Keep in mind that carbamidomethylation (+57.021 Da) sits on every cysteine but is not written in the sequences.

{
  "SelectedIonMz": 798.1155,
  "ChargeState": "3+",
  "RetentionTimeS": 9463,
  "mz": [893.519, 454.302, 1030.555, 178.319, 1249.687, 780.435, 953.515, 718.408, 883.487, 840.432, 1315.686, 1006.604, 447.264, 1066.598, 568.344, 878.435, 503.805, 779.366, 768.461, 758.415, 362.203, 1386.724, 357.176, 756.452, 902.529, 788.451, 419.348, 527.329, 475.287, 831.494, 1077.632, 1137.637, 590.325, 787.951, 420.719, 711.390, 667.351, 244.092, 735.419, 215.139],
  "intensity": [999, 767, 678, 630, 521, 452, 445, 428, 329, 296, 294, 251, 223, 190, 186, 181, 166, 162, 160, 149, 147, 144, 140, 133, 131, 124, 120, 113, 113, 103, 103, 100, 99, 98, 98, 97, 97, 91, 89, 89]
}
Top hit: AQRPDVLLIAGDIFDTVNPPLK, probability 0.99
Modifications: none; Theoretical neutral mass: 2391.3162 Da; Explained intensity: 58%; Cleavages seen: 11 of 21; Observed mass: 2391.325 Da
Fragment ions:
  454.302 y4
  568.344 y5
  768.461 y7
  883.487 y8
  1030.555 y9
  1315.686 y12
  1386.724 y13
  667.351 b6
  780.435 b7
  893.519 b8
  447.264 b8 2+
  1006.604 b9
  503.805 b9 2+
  1077.632 b10
  1249.687 b12
  244.092 int. AGD
  357.176 int. IAGD

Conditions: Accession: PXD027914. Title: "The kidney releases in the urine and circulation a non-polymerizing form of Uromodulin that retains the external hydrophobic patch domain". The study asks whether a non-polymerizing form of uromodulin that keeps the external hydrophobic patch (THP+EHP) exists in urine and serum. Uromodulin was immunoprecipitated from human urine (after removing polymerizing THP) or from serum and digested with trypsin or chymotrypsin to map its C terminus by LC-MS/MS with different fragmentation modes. Experimental condition: organism: Homo sapiens; method: Orbitrap Fusion Lumos, trypsin digest, EThcD. Cleavage enzyme: trypsin. Fragmentation method: HCD.